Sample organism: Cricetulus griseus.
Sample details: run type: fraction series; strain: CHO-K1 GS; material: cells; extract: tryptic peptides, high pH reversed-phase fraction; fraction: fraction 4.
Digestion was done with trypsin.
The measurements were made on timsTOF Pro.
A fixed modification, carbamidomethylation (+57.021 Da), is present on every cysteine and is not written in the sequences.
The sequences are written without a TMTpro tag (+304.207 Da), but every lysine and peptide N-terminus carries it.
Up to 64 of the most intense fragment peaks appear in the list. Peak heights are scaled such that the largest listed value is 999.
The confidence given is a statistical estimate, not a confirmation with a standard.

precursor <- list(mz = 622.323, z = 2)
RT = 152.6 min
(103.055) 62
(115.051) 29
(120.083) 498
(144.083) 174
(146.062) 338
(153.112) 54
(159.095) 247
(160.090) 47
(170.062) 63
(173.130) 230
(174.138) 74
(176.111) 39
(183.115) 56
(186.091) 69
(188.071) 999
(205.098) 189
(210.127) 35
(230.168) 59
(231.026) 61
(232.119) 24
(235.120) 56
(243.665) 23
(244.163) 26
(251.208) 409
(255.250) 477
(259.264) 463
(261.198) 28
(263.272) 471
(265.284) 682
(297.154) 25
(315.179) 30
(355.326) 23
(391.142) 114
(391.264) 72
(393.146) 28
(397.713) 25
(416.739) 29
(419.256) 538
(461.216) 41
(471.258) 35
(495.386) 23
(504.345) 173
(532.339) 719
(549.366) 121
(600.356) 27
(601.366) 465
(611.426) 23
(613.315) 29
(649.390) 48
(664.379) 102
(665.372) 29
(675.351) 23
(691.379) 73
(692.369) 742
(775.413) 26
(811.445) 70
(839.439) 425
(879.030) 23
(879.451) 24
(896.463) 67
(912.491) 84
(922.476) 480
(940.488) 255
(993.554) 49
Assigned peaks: 205.10 (y1 +W) | 419.26 (b1 +N) | 532.34 (b2 +I) | 692.37 (b3 +C) | 839.44 (b4 +F) | 940.49 (b5 +T) | 675.35 (b3-NH3) | 922.48 (b5-H2O) | 391.26 (a1) | 504.35 (a2) | 664.38 (a3) | 811.45 (a4) | 912.49 (a5) | 613.32 (precursor-H2O++) | 120.08 (Imm-F)
Rank 1: NICFTVW (prob. 0.99)
Modifications: only the fixed ones | Elemental formula: C52[13C]7H87N11[15N]2O14S | Explained intensity: 40% | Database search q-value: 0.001 | Stretches of unproven order: none